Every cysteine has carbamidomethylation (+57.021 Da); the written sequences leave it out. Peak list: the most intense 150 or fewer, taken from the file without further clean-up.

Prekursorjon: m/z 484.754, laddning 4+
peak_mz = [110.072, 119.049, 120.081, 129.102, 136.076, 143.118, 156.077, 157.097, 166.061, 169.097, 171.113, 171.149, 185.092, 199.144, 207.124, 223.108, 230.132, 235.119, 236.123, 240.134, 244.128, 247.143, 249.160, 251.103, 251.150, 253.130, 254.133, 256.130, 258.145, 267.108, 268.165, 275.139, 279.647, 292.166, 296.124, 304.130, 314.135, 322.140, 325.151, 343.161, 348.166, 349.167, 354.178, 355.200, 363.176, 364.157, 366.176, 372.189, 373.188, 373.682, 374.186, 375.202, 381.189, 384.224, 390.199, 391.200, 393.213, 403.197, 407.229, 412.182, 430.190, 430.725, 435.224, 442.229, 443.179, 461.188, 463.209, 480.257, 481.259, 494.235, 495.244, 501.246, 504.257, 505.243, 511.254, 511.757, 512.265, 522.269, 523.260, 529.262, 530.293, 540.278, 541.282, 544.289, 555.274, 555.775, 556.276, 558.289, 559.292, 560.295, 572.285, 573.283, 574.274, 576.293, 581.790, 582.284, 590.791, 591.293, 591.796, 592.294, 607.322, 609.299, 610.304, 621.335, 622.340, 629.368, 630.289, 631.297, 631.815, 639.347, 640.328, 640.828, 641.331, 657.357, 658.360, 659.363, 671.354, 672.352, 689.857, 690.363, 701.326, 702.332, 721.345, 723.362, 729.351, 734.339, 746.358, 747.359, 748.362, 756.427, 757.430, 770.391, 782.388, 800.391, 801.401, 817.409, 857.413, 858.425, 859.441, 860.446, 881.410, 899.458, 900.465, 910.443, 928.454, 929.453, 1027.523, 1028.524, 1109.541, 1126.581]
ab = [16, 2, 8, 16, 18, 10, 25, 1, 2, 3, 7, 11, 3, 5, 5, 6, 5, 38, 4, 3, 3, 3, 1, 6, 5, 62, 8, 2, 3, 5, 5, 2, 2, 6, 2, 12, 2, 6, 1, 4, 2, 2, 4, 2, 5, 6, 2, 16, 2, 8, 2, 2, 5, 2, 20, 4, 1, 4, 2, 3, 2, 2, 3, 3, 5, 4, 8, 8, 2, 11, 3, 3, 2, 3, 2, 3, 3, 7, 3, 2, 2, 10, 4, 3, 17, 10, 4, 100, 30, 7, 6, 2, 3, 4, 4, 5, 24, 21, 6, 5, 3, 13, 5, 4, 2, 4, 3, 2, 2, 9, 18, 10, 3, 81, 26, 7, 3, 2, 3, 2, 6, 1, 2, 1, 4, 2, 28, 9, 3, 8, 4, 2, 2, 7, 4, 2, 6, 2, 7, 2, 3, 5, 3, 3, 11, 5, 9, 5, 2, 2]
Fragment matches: y1 156.077, y2 253.130, y3 381.189, y4 480.257, y5 609.299, y6 746.358, y6^2 373.682, y7 859.441, y8^2 511.757, y9 1109.541, y9^2 555.274, y10^2 590.791, y11^2 640.328, y12^2 689.857, b4 390.199, b5^2 244.128, b6 558.289, b6^2 279.647, b7 657.357, b8 756.427, y2-H2O 235.119, y3-H2O 363.176, y10-H2O^2 581.790, y10-NH3^2 582.284, y11-NH3^2 631.815, b4-H2O 372.189, b6-H2O 540.278, b7-H2O 639.347, a6 530.293, internal AV-CO 143.118, internal SP-CO 157.097, internal PA 169.097, internal AV 171.113, internal VV-CO 171.149, internal SP 185.092, internal VV 199.144, internal SY-CO 223.108, internal VAS-H2O 240.134, internal SY 251.103, internal LH 251.150, internal SPA 256.130, internal VAS 258.145, internal HE 267.108, internal PAV 268.165, internal ASY-H2O 304.130, internal ASY 322.140, internal SSPA 343.161, internal HEV-H2O 348.166, internal SPAV 355.200, internal HEV 366.176, internal ASYL 435.224, internal HEVQ 494.235, internal SYLH 501.246, immonium H 110.072, immonium Y 136.076, y2-H2O iso1 236.123, y2 iso1 254.133, b4-H2O iso1 373.188, y6^2 iso1 374.186, b4 iso1 391.200, y4 iso1 481.259, b6-H2O iso1 541.282, y9^2 iso1 555.775, y9^2 iso2 556.276, b6 iso1 559.292, b6 iso2 560.295, y10^2 iso1 591.293, y10^2 iso2 591.796, y10^2 iso3 592.294, y5 iso1 610.304, y11^2 iso1 640.828, y11^2 iso2 641.331, b7 iso1 658.360, b7 iso2 659.363, y12^2 iso1 690.363, y6 iso1 747.359, y6 iso2 748.362, b8 iso1 757.430, y7 iso1 860.446
Proposed peptide: KSSSPAVVASYLHEVQPH (firm, 99%)
Mods: none | Formula: C86H134N24O27 | Matched intensity: 77% | Residues whose order the peaks leave open: K1-S4

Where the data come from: Sampled organism(s): Homo sapiens. Ions fragmented via HCD.